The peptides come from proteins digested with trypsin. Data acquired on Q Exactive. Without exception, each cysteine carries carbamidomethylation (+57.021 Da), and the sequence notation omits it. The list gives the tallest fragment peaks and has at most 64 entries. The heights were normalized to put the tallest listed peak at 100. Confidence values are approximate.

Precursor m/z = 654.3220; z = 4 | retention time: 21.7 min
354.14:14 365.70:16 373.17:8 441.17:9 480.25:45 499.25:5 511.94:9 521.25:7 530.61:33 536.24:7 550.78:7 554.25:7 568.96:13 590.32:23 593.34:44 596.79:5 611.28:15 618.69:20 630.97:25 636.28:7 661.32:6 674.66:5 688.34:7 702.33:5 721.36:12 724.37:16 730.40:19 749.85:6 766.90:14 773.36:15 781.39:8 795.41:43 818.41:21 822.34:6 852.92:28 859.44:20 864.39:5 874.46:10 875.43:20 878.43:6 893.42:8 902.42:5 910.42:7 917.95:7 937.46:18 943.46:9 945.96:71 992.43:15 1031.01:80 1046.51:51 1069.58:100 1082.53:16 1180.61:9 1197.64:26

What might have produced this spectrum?
THDSIGLGEDGPTHQPIEHIASFR
Assignment confidence: near certain
Runners-up: none

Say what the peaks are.
480.25 → y4
593.34 → y5
730.40 → y6
365.70 → y6++
859.44 → y7
1069.58 → y9
1197.64 → y10
766.90 → y13++
795.41 → y14++
530.61 → y14+++
852.92 → y15++
568.96 → y15+++
945.96 → y17++
630.97 → y17+++
1031.01 → y19++
354.14 → b3
441.17 → b4
554.25 → b5
611.28 → b6
724.37 → b7
781.39 → b8
910.42 → b9
773.36 → b15++
878.43 → b17++
674.66 → b19+++
1180.61 → y10-NH3
590.32 → y10-H2O++
937.46 → y17-NH3++
536.24 → b5-H2O

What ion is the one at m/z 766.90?
m/z 766.90 represents y13++, namely the last 13 residues (PTHQPIEHIASFR), charge 2+.